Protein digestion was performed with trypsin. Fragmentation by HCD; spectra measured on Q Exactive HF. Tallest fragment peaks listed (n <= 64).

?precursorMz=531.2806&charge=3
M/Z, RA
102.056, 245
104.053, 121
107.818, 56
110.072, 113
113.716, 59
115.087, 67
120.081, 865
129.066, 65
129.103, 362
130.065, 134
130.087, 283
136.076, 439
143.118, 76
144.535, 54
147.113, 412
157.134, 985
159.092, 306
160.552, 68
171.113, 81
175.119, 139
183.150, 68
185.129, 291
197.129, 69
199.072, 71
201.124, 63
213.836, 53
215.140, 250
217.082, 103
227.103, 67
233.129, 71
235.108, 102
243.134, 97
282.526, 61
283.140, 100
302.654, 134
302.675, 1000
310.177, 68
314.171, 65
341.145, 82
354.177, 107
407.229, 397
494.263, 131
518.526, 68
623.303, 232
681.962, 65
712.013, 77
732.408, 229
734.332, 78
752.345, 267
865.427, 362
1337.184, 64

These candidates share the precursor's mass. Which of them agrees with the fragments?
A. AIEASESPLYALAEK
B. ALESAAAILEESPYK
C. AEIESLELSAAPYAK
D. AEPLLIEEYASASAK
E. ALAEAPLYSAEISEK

(B)

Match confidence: confident, 99%
Identified fragments: 102.056 [E immonium], 129.103 [y1-H2O], 130.087 [y1-NH3], 136.076 [Y immonium], 147.113 [y1], 157.134 [a2], 185.129 [b2], 199.072 [internal ES-H2O], 215.140 [internal LE-CO], 217.082 [internal ES], 243.134 [internal LE], 310.177 [y2], 314.171 [b3], 407.229 [y3], 494.263 [y4], 623.303 [y5], 734.332 [y6-H2O], 752.345 [y6], 865.427 [y7]